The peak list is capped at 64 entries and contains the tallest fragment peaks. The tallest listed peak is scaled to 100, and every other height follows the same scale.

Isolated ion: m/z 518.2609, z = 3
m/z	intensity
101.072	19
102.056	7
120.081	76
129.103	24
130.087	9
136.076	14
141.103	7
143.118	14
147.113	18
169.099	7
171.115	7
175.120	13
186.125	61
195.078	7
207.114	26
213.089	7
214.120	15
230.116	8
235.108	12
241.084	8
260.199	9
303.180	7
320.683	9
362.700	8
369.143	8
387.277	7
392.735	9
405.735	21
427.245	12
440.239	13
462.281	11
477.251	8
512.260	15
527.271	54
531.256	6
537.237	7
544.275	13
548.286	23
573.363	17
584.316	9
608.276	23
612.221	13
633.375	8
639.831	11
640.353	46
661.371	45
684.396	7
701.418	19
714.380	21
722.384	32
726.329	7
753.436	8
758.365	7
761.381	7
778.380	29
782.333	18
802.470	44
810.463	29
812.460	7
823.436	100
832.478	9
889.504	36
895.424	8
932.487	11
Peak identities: 175.120 is y1 +R, 303.180 is y2 +Q, 440.239 is y3 +H, 527.271 is y4 +S, 640.353 is y5 +L, 320.683 is y5++, 753.436 is y6 +L, 810.463 is y7 +G, 405.735 is y7++, 462.281 is y8++ +L, 584.316 is y10++ +DE, 639.831 is y11-NH3++, 241.084 is b2-NH3, 369.143 is b3-NH3, 782.333 is b7-H2O, 895.424 is b8-H2O, 101.072 is a1, 230.116 is a2, 512.260 is precursor-H2O+++, 102.056 is imm. E
Peptide call: QEQDELGLLSHQR - fairly high, 90%
Molecular formula: C64H105N21O24
Calculated monoisotopic mass: 1551.7641 Da
Share of listed intensity explained: 27%
Cleavages seen: 9 of 12
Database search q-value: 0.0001
Source protein: Acetyl-CoA acetyltransferase (SAMN02745219_02855, A0A1M6KEG7)
Measured neutral mass: 1551.761 Da
Residues whose order the peaks leave open: Q1-Q3, D4-E5
Probable second peptide in the scan: KYNAAIIGLAM[+15.9949]NEK/3 at m/z 517.95, with 147.113 is y1, 477.251 is b4, 537.237 is y4, 548.286 is b5, 608.276 is y5, 661.371 is b6, 778.380 is y7

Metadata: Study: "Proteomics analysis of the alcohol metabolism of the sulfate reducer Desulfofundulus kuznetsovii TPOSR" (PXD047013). Organism of origin: Desulfofundulus sp. TPOSR. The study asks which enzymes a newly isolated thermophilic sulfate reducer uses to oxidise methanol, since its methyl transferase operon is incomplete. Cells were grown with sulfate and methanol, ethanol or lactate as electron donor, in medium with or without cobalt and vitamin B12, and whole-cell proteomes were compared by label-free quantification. Proteolytic enzyme: trypsin. Recorded with HCD fragmentation (instrument: Orbitrap Exploris 480).